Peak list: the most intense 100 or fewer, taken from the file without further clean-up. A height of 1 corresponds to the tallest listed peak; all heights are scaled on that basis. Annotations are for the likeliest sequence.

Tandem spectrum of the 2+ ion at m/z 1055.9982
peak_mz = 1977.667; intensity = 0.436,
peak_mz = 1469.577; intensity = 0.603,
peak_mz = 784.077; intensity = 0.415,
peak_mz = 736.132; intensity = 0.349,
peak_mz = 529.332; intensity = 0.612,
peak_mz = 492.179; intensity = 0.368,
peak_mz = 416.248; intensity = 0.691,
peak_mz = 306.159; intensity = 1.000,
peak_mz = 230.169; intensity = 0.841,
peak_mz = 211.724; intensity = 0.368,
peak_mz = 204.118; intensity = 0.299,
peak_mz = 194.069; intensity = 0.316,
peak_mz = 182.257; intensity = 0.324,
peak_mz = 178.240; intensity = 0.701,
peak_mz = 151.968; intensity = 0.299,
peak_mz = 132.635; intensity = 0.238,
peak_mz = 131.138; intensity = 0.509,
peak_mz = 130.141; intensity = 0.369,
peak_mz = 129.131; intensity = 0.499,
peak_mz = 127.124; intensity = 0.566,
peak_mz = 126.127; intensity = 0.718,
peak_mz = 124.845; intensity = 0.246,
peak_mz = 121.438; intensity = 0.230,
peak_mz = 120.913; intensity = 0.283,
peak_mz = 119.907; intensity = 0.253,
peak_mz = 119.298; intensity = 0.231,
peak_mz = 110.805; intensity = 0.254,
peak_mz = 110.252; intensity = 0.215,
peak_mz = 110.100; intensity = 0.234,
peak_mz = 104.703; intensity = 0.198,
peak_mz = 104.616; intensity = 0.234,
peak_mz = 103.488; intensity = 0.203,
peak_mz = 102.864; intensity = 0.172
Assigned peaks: y2 = 306.159; y14 = 1469.577; b1 = 416.248; b2 = 529.332; cleaved tag = 230.169; reporter = 126.127; reporter = 127.124; reporter = 129.131; reporter = 130.141; reporter = 131.138
Leading candidate: (+229.16)-WLLGETSSASQGDEDMR
Confidence: good, 90%
Chemical formula: C85[13C]4H140N23[15N]O33S | Mass error: -1.0 ppm | Matched intensity: 48% | From protein: Paralemmin-1 (PALM, A0ABI8A3Z7) | Position in protein: 94-110 | Order not shown by the fragments: G4-D15, M16-R17

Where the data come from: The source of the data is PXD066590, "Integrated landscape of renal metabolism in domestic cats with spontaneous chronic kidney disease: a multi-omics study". Origin (species): Felis catus. Sample conditions: material: kidney cortex. The sample was digested using trypsin. Data were collected on Orbitrap Fusion Lumos.